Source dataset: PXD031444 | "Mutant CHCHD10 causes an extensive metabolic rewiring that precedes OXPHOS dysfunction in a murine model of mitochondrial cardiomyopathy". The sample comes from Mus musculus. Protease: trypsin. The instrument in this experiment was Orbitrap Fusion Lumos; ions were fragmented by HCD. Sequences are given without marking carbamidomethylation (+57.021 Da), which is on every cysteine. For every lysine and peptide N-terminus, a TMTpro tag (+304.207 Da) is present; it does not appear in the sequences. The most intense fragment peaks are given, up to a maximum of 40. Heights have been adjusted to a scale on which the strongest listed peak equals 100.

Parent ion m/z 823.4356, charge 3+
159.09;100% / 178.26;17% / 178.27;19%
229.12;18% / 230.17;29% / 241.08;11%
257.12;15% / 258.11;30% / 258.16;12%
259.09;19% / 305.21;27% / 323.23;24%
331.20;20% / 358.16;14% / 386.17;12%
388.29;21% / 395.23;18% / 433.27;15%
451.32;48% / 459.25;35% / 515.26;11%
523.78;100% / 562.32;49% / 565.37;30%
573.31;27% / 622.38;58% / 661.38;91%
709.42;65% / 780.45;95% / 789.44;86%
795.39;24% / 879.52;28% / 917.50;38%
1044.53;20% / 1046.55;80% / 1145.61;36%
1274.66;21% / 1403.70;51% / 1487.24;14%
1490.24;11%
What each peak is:
- 451.32: y(1)
- 565.37: y(2)
- 622.38: y(3)
- 709.42: y(4)
- 780.45: y(5)
- 879.52: y(6)
- 433.27: b(1)
- 562.32: b(2)
- 661.38: b(3)
- 789.44: b(4)
- 917.50: b(5)
- 1046.55: b(6)
- 1145.61: b(7)
- 1274.66: b(8)
- 1403.70: b(9)
- 229.12: internal EV
- 241.08: internal EE-H2O
- 257.12: internal QQ
- 258.11: internal QE
- 259.09: internal EE
- 358.16: internal EVE
- 386.17: internal QQE
- 159.09: imm W
- 305.21: intact tag
Peptide call: QEVQQEVEEWVASGNK, 0.99
Modified residues: only the fixed ones; Molecular formula: C95[13C]14H172N24[15N]4O36; Error: +0.4 ppm; Protein match: Bifunctional methylenetetrahydrofolate dehydrogenase/cyclohydrolase, mitochondrial (Mthfd2, P18155); Precursor neutral mass: 2467.285 Da